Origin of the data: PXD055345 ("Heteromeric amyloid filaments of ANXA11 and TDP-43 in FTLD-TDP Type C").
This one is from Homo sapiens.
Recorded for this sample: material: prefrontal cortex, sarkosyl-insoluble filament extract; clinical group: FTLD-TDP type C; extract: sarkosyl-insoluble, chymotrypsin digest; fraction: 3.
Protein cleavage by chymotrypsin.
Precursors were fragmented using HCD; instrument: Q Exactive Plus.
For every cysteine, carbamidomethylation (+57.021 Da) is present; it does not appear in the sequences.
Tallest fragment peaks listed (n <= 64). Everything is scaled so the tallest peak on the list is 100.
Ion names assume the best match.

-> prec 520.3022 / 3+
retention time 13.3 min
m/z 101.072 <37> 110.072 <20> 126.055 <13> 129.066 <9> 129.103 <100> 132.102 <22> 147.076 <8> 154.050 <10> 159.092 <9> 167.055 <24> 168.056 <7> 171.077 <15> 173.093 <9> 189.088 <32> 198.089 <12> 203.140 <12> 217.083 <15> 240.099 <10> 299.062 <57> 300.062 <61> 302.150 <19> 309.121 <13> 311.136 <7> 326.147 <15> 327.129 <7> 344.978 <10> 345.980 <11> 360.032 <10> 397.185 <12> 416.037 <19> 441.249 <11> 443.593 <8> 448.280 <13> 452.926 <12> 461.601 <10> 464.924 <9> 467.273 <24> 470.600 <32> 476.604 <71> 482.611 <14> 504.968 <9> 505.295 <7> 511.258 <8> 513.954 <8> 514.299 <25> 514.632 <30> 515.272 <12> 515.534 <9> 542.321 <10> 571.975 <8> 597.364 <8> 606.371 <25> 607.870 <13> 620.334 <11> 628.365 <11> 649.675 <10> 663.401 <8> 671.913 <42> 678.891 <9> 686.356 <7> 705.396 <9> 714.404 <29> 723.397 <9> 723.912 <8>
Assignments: 671.913 = y11^2, 101.072 = Imm-Q, 189.088 = a2, 514.632 = prec-NH3^3, 714.404 = b12^2, 514.299 = prec-H2O^3, 132.102 = y1, 217.083 = b2, 448.280 = y11^3, 607.870 = y10^2, 203.140 = y2, 628.365 = b10^2, 678.891 = b11^2, 705.396 = b12-H2O^2, 173.093 = b3^2, 663.401 = y11-NH3^2
Call: SEKERQIKKQTAL
Estimated confidence: highly likely
Modifications: none | Formula: C66H119N21O22 | Error: +0.6 ppm | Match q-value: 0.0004 | Protein: Albumin (ALB, P02768) | Residues: 541-553 | Species: Homo sapiens | Observed mass: 1557.885 Da